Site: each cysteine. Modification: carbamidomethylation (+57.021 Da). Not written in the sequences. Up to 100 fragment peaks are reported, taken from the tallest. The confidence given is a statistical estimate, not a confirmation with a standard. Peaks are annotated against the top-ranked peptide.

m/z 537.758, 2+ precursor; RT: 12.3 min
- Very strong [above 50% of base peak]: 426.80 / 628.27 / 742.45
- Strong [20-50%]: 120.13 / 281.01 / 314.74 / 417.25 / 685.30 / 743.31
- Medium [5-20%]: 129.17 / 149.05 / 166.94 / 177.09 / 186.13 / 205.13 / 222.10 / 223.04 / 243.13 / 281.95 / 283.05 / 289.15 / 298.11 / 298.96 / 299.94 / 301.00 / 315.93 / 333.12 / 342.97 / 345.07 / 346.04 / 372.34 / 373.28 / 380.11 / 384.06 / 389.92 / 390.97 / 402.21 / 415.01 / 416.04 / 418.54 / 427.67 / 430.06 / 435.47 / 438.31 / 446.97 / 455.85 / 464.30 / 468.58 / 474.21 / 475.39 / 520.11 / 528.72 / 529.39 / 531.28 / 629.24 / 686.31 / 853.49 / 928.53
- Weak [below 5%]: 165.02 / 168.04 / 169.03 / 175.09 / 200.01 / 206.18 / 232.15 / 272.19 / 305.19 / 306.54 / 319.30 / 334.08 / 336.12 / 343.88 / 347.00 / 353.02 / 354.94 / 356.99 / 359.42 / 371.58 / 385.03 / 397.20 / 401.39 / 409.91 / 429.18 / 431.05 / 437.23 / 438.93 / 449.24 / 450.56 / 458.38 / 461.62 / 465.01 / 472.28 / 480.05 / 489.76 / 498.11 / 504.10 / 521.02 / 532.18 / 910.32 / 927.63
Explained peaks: y1 = 175.09 | a2 = 177.09 | b2 = 205.13 | y2 = 232.15 | y3 = 289.15 | a3 = 305.19 | y7^2+ = 314.74 | b3 = 333.12 | b4-17 = 373.28 | b4 = 389.92 | y4 = 417.25 | b5-18 = 429.18 | b5-17 = 430.06 | b5-17 isotope = 431.05 | b5 = 446.97 | y11^2+ = 464.30 | y5 = 474.21 | y5 isotope = 475.39 | precursor-18^2+ = 528.72 | y6 = 531.28 | y6 isotope = 532.18 | y7 = 628.27 | y7 isotope = 629.24 | y8 = 685.30 | y8 isotope = 686.31 | y9 = 742.45 | y9 isotope = 743.31
Top candidate: FGQGGPGGQGGR
Reliability: confident, 99%
Alternative assignments: -
Order not shown by the fragments: none

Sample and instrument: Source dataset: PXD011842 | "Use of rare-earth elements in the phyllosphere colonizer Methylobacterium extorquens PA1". Taxonomy: Methylorubrum extorquens PA1. Conditions of this sample: strain: PA1; material: bacterial cells. Digestion was done with trypsin. The measurements used Orbitrap Fusion as the mass spectrometer and HCD for fragmentation. The fragment scans are low resolution (about ±0.5 m/z).